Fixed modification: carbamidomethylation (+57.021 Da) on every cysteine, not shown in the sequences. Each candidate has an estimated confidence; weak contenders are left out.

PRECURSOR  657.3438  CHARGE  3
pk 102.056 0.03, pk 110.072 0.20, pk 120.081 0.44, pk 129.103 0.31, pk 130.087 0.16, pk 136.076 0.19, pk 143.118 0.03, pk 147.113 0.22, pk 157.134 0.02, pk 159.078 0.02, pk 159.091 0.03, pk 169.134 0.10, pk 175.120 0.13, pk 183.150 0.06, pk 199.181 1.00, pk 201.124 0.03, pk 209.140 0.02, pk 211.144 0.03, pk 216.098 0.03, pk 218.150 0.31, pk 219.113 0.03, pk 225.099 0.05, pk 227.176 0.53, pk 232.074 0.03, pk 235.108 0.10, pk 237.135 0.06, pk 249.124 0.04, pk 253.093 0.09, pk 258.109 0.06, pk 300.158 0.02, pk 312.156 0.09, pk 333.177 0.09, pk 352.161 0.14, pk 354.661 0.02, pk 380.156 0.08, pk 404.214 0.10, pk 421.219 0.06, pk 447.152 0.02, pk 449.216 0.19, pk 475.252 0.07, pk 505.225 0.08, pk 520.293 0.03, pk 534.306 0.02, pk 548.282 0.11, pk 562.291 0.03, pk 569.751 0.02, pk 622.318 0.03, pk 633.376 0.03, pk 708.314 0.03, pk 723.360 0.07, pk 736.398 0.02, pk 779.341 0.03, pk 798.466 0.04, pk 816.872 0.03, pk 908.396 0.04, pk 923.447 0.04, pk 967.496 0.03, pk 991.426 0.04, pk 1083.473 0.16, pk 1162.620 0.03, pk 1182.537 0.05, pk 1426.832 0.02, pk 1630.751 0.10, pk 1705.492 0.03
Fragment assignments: y1 +K 147.113 | y2 +A 218.150 | y3 +D 333.177 | y4 +A 404.214 | y5 +A 475.252 | y6 +F 622.318 | y7 +T 723.360 | y9 +AE 923.447 | y10 +C 1083.473 | y11 +V 1182.537 | y15 1630.751 | b2 +II 227.176 | y1-H2O 129.103 | y1-NH3 130.087 | y2-NH3 201.124 | a2 199.181 | LP-CO internal 183.150 | HV-CO internal 209.140 | LP internal 211.144 | FA internal 219.113 | DH-CO internal 225.099 | CA internal 232.074 | HV internal 237.135 | TF internal 249.124 | DH internal 253.093 | AAD internal 258.109 | PVD internal 312.156 | VDH internal 352.161 | PVDH internal 449.216 | PVDHV internal 548.282 | PVDHVC internal 708.314 | immonium E 102.056 | immonium H 110.072 | immonium F 120.081
Proposed peptide: IILPVDHVCAETFAADAK (very high)
Chemical formula: C88H140N22O27S
Theoretical neutral mass: 1968.9979 Da
Mass error: +5.9 ppm
Intensity explained: 78%
Bonds covered: 12 of 17
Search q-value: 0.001
Protein match: Phosphoglycerate kinase (pgk, A0A0B7GTT2)
Neutral mass: 1969.010 Da

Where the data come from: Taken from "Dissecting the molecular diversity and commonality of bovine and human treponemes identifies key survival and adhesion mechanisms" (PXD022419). The sample: material: cell pellet. The enzyme used for digestion was trypsin. The instrument used was Q Exactive.